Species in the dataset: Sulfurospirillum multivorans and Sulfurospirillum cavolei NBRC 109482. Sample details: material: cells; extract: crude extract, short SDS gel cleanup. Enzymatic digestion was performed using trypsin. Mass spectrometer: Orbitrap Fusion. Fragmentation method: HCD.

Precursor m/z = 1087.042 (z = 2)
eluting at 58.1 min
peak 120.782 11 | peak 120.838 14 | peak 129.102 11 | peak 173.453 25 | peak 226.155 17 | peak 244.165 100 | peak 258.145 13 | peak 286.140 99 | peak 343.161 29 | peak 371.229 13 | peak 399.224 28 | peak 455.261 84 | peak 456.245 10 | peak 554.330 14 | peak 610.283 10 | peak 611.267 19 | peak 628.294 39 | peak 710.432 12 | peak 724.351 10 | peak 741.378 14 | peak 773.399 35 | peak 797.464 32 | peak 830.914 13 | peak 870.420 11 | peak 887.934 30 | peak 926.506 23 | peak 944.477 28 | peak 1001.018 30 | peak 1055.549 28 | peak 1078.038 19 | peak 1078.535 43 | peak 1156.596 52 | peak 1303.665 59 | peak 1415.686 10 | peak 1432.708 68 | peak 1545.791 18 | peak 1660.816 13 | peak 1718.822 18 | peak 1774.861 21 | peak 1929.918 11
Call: GDIINDIEFTEESRVPNPK, very strong, 99%
Modifications: none; Molecular formula: C94H149N25O34; Monoisotopic mass: 2172.0699 Da; Bonds covered: 15 of 18; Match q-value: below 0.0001; From protein: Phospho-2-dehydro-3-deoxyheptonate aldolase (aroH, A0AA86AMA8); Location: 133-151; Taxon: Sulfurospirillum multivorans; Measured neutral mass: 2172.069 Da
Assigned peaks:
  129.102 y1-H2O+
  226.155 y2-H2O+
  244.165 y2+
  258.145 a3+
  286.140 b3+
  343.161 IND internal
  371.229 a4+
  399.224 b4+
  455.261 y4+
  456.245 DIIN internal
  554.330 y5+
  610.283 b6-H2O+
  611.267 b6-NH3+
  628.294 b6+
  710.432 y6+
  724.351 b7-NH3+
  741.378 b7+
  773.399 y13++
  797.464 y7+
  830.914 y14++
  870.420 b8+
  887.934 y15++
  926.506 y8+
  944.477 y16++
  1001.018 y17++
  1055.549 y9+
  1078.038 parent-H2O++
  1078.535 parent-NH3++
  1156.596 y10+
  1303.665 y11+
  1415.686 y12-NH3+
  1432.708 y12+
  1545.791 y13+
  1660.816 y14+
  1718.822 b15+
  1774.861 y15+
  1929.918 b17+